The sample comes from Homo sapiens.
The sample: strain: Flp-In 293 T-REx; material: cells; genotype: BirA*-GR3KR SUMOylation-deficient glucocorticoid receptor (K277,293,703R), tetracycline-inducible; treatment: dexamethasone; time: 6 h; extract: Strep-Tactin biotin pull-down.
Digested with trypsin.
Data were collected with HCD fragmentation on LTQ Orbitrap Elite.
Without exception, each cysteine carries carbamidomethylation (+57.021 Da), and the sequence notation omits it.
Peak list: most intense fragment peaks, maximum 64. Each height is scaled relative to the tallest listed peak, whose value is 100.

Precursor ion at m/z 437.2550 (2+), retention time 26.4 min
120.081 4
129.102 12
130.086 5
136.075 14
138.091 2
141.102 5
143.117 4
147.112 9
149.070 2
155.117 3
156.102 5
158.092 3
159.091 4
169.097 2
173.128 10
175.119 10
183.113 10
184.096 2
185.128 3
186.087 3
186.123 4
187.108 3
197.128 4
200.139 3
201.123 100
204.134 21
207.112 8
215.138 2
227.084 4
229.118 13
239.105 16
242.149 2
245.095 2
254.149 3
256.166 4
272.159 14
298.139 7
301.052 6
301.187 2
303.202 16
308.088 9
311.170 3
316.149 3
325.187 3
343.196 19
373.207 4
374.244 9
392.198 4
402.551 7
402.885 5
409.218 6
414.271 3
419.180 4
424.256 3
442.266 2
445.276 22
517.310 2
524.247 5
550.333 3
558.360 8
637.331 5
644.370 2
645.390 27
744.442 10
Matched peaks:
- y(1)-H2O, 129.102
- y(1)-NH3, 130.086
- y(1), 147.112
- int. IA, 185.128
- y(2)-H2O, 186.123
- y(2)-NH3, 187.108
- a(2), 201.123
- y(2), 204.134
- b(2), 229.118
- int. AAV, 242.149
- int. SIA-H2O, 254.149
- int. IAA, 256.166
- int. SIA, 272.159
- b(3)-H2O, 298.139
- y(3), 303.202
- b(3), 316.149
- int. SIAA, 343.196
- y(5), 445.276
- y(6), 558.360
- y(7), 645.390
Peptide candidates:
1) DLSIAAVGK	99%
Modifications: none
Elemental formula: C38H68N10O13
Error: -1.5 ppm
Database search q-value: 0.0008
Protein match: Paired amphipathic helix protein Sin3b (SIN3B, O75182)
Neutral mass: 872.495 Da